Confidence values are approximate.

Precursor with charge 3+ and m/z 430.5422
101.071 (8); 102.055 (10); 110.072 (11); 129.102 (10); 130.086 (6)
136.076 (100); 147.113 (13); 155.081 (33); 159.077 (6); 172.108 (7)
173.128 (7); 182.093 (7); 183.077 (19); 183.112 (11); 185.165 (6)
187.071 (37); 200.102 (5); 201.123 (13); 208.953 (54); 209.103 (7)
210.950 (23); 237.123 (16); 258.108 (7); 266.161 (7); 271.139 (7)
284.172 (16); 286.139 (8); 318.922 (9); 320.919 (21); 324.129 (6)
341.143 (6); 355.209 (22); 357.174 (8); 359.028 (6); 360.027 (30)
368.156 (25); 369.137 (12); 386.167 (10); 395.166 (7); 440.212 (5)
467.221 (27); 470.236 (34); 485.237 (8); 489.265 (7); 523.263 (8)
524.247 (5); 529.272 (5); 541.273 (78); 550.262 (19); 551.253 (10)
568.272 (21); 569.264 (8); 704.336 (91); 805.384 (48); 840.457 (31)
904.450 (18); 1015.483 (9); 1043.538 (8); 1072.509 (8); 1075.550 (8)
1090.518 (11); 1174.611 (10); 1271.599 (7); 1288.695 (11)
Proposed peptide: QAGEVTYADAHK (0.99)
Elemental formula: C55H84N16O20; Calculated mass: 1288.6048 Da; Precursor mass error: -0.0 ppm; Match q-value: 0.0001; Measured neutral mass: 1288.605 Da
What each peak is: imm. Y = 136.076; y6 = 704.336; y5 = 541.273; y7 = 805.384; int. GE = 187.071; y4 = 470.236; b5-H2O = 467.221; b4-H2O = 368.156; y3 = 355.209; b6-H2O = 568.272; b2-NH3 = 183.077; y8 = 904.450; y2 = 284.172; y1 = 147.113; int. VT = 201.123; b4-NH3 = 369.137; int. VT-H2O = 183.112; y10 = 1090.518; imm. H = 110.072; b4 = 386.167; y1-H2O = 129.102; imm. E = 102.055; y9-H2O = 1015.483; y10-H2O = 1072.509; b5 = 485.237; y5-H2O = 523.263; int. GEV = 286.139; a1 = 101.071; a2 = 172.108; y2-H2O = 266.161; b2-H2O = 182.093; int. ADAH = 395.166; int. VT-CO = 173.128; y5²⁺ = 271.139; int. AH = 209.103; int. AGE = 258.108; int. DAH = 324.129; int. GE-CO = 159.077; y1-NH3 = 130.086; y5-NH3 = 524.247; b2 = 200.102

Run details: Species: Homo sapiens. DSP-crosslinked HCT116 lysates; antibody pull-down on protein G magnetic beads, on-column trypsin digestion, C18 StageTips; 50 cm PepMap column, 140 min gradient, Q Exactive Plus, data-dependent top-10 HCD; MaxQuant/Andromeda peak lists. Sample details: strain: HCT116; material: cells; treatment: DSP crosslinking; extract: immunoprecipitation, on-bead tryptic digest. Cleavage enzyme: trypsin. Which instrument? Q Exactive Plus. Peaks come from MaxQuant's processed lists, in which most multiply charged fragments are given as 1+.